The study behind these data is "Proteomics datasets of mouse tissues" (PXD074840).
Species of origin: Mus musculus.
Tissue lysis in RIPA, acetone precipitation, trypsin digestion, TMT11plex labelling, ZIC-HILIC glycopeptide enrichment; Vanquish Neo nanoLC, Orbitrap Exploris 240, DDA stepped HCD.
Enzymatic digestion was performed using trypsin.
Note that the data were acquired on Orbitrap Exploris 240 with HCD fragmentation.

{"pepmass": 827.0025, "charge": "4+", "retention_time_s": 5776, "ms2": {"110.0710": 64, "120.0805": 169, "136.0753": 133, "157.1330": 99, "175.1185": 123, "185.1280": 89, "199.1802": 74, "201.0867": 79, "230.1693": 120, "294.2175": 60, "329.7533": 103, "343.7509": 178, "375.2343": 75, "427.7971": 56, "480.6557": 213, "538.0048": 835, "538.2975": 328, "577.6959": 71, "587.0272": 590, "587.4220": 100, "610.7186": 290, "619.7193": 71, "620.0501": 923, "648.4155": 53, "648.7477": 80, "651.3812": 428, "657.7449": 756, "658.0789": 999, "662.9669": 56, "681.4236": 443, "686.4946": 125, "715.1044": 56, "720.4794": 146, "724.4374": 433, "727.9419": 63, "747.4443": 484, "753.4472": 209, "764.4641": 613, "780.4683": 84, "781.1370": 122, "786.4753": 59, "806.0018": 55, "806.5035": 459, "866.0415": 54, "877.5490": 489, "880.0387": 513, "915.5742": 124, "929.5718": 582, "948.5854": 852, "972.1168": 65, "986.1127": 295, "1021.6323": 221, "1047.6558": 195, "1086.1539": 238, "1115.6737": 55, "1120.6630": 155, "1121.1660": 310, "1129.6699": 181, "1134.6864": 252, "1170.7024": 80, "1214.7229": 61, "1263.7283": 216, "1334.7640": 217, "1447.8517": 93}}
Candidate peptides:
- (+229.16)-K(+229.16)VPALK(+229.16)DGDFVLAESVAILLYLSR [very strong]
PTMs: a TMT 6/10/11-plex tag on the N-terminus, a TMT 6/10/11-plex tag on K1 and a TMT 6/10/11-plex tag on K6; Chemical formula: C146[13C]12H261N32[15N]3O40; Calculated mass: 3303.9779 Da; Mass error: +0.9 ppm; Bonds covered: 19 of 23; Order not fixed by the main ion series: P3-A4, L5-K6, G8-D9, L22-S23
Ions assigned:
120.0805  F immonium
136.0753  Y immonium
157.1330  internal AL-CO
175.1185  y1
185.1280  internal AL
201.0867  internal AE
230.1693  whole tag
294.2175  b1²⁺
343.7509  b2²⁺
375.2343  y3
427.7971  b4²⁺
480.6557  b7³⁺
538.0048  b9³⁺
538.2975  y4
587.0272  b10³⁺
587.4220  b1
620.0501  b11³⁺
651.3812  y5
657.7449  b12³⁺
658.0789  b12³⁺ M+1
662.9669  b6²⁺
681.4236  b13³⁺
686.4946  b2
720.4794  b7²⁺
747.4443  y6-NH3
753.4472  b15³⁺
764.4641  y6
786.4753  b16³⁺
806.5035  b9²⁺
877.5490  y7
880.0387  b10²⁺
929.5718  b11²⁺
948.5854  y8
986.1127  b12²⁺
1021.6323  b13²⁺
1047.6558  y9
1086.1539  b14²⁺
1120.6630  b15-H2O²⁺
1121.1660  b15-NH3²⁺
1129.6699  b15²⁺
1134.6864  y10
1214.7229  b17²⁺
1263.7283  y11
1334.7640  y12
1447.8517  y13